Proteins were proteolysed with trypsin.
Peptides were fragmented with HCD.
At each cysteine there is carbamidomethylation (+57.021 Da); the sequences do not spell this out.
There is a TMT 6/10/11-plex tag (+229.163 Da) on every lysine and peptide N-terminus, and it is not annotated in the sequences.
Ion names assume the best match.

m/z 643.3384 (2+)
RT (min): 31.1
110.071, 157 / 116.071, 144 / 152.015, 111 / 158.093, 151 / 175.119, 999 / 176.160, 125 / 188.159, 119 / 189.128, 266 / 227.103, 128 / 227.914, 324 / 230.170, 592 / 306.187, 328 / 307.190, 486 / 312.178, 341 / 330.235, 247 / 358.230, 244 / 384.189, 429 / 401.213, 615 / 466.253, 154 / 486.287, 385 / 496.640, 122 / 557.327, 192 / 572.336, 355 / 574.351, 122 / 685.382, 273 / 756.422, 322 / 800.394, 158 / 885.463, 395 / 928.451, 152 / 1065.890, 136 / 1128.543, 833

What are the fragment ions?
y1+ at 175.119 | y3+ at 401.213 | y7+ at 800.394 | y8+ at 928.451 | b1+ at 358.230 | b2+ at 486.287 | b3+ at 557.327 | b4+ at 685.382 | b5+ at 756.422 | b6+ at 885.463 | y1-NH3+ at 158.093 | y3-NH3+ at 384.189 | a1+ at 330.235 | int(EP) at 227.103 | whole tag at 230.170

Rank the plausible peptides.
QQAQAEPER
Confidence in the match: near certain, 99%
Runners-up: n/a